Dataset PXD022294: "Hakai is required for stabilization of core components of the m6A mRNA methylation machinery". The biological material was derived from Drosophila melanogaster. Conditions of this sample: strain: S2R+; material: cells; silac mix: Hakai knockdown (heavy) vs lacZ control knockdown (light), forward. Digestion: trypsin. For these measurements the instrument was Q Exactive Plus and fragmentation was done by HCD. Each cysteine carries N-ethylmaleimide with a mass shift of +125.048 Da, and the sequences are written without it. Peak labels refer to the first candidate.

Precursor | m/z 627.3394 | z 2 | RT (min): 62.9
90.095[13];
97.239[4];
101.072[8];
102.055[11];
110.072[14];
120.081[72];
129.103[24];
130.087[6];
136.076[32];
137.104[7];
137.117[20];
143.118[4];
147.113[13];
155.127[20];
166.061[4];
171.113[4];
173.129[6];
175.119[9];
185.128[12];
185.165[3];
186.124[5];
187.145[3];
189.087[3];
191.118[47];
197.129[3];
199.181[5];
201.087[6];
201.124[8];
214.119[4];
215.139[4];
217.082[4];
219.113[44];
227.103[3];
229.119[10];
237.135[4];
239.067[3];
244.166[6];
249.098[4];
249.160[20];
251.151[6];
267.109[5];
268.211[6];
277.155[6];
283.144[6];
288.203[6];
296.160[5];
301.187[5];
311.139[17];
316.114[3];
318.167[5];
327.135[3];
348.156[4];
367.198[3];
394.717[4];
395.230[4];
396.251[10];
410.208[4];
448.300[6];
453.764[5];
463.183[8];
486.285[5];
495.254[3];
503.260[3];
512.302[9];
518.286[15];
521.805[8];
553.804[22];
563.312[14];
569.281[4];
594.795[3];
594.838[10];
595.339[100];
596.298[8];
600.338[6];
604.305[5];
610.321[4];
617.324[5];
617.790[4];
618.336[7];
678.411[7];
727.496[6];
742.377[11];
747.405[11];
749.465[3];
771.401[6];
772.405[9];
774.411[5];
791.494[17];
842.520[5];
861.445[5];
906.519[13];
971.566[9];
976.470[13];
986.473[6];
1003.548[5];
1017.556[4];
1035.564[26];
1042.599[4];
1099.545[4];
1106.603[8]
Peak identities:
155.127,y1
268.211,y2
512.302,y4
678.411,y5
791.494,y6
396.251,y6^2
906.519,y7
453.764,y7^2
1035.564,y8
518.286,y8^2
1106.603,y9
553.804,y9^2
219.113,b2
348.156,b3
463.183,b4
742.377,b6
986.473,b8
1099.545,b9
137.117,y1-H2O
448.300,y4-CH4SO
727.496,y6-CH4SO
842.520,y7-CH4SO
971.566,y8-CH4SO
1017.556,y8-H2O
486.285,y8-CH4SO^2
1042.599,y9-CH4SO
521.805,y9-CH4SO^2
191.118,a2
595.339,parent-CH4SO^2
618.336,parent-H2O^2
316.114,AED internal
395.230,DLR[Label:13C(6)15N(4)] internal
102.055,immonium E
120.081,immonium F
Top candidate: FAEDLR[Label:13C(6)15N(4)]PM[Oxidation]LK[Label:13C(6)15N(2)]
P(correct): 99%
Modifications: a heavy SILAC label on R6, oxidation on M8 and a heavy SILAC label on K10
Precursor mass error: +3.0 ppm
Intensity explained: 54%
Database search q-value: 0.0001
Protein match: LD05247p (Dmel\CG8839, Q7K2E1)
Protein positions: 273-282
Organism: Drosophila melanogaster
Precursor neutral mass: 1252.664 Da
Residues whose order the peaks leave open: P7-M8